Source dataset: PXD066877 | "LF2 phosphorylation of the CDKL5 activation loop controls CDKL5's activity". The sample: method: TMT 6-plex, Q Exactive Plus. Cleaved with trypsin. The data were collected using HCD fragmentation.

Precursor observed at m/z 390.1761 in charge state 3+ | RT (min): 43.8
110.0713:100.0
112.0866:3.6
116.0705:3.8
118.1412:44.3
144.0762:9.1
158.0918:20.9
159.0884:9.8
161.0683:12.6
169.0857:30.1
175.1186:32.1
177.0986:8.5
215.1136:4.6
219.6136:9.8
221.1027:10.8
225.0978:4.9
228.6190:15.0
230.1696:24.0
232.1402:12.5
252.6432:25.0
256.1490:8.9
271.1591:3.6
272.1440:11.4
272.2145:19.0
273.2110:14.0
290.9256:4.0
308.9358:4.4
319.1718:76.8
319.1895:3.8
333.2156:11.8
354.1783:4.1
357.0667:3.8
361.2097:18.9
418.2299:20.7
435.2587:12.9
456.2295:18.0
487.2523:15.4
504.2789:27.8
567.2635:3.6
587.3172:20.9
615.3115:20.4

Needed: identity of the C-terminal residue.
R (arginine).

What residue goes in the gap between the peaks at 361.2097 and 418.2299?
The residue mass of glycine (G) is 57.0215, which matches the gap of 57.0202.

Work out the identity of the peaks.
mz,ion
175.12,y1 +R
232.14,y2 +G
319.17,y3 +S
456.23,y4 +H
228.62,y4++
361.21,b1 +[TMT6plex]-M
418.23,b2 +G
158.09,y1-NH3
215.11,y2-NH3
219.61,y4-H2O++
567.26,y5-NH3
487.25,b3-H3PO4
615.31,b4-H3PO4
333.22,a1
225.10,internal-HS
110.07,imm(H)
112.09,imm(R-NH3)
230.17,whole tag

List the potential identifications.
[TMT6plex]-MGS[Phospho]QHSGR
Match confidence: confident, 99%
Next best: none close

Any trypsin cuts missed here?
Zero.

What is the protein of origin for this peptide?
Flagellar associated protein (CHLRE_12g536600v5, A0A2K3D574), residues 1550 to 1557.

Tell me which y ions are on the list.
y1, y2, y3 and y4.

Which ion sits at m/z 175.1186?
m/z 175.1186: y1, the last residue (R), charge 1+.